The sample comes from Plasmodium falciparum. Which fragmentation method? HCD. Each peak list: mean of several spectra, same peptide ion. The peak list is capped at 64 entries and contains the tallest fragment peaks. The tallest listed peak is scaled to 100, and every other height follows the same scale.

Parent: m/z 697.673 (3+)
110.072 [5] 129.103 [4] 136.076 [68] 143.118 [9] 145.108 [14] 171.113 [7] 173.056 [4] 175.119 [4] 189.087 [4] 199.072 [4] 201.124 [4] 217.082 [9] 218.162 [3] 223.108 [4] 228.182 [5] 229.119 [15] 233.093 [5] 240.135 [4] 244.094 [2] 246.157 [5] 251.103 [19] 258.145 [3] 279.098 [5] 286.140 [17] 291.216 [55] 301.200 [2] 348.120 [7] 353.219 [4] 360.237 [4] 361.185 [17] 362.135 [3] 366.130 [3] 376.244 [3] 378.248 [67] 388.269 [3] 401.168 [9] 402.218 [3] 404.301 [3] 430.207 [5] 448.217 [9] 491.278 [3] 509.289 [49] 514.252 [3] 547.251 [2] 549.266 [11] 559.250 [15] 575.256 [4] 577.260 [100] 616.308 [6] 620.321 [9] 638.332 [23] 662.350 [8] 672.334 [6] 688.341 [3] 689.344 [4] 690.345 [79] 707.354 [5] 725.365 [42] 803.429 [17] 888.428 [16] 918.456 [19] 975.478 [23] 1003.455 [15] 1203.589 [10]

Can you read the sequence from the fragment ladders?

For the precursor at m/z 697.673 in charge state 3+, the neutral mass is 2089.997 Da.

From the C-terminus, the y series, with water plus one proton (19.018) as its origin:
y1 291.216: +272.198 = K(+144.10)
y2 378.248: +87.032 = S
y3 509.289: +131.041 = M
y4 638.332: +129.043 = E
y5 725.365: +87.033 = S
y6 888.428: +163.063 = Y
y7 1003.455: +115.027 = D
Beyond the last y ion, up to the whole peptide (MH+): 1087.55 = an unresolved gap

Here is the b series, read from the N-terminus and starting from a proton (1.007):
b1 246.157: +245.150 = T with the terminal +144.10
b2 361.185: +115.028 = D
b3 448.217: +87.032 = S
b4 577.260: +129.043 = E
b5 690.345: +113.085 = L/I
b6 803.429: +113.084 = L/I
b7 918.456: +115.027 = D
b8 975.478: +57.022 = G
b10 1203.589: +228.111 = a gap (could be D + L/I, or E + V, or M + P, in either order)

From b 975.478, y 1003.455 and the neutral mass: 113.08 = L/I

The peptide matched here is (+144.10)-TDSEILDGLDYSEMSK(+144.10); its mass is calculated as 2089.997 Da. The masses do not tell L from I, so that choice is not read from the ladders.

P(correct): 99%
Annotation:
136.08: immonium Y
143.12: int. GL-CO
145.11: tag ion
171.11: int. GL
173.06: int. DG
189.09: int. SE-CO
199.07: int. SE-H2O
201.12: int. LD-CO
217.08: int. SE
218.16: a1
223.11: int. YS-CO
229.12: int. LD
233.09: int. YS-H2O
246.16: b1
251.10: int. YS
279.10: int. DY
286.14: int. LDG
291.22: y1
348.12: int. SEM
360.24: y2-H2O
361.19: b2
366.13: int. DYS
378.25: y2
401.17: int. DGLD
430.21: b3-H2O
448.22: b3
491.28: y3-H2O
509.29: y3
549.27: a4
559.25: b4-H2O
577.26: b4
620.32: y4-H2O
638.33: y4
662.35: a5
672.33: b5-H2O
690.35: b5
707.35: y5-H2O
725.37: y5
803.43: b6
888.43: y6
918.46: b7
975.48: b8
1003.46: y7
1203.59: b10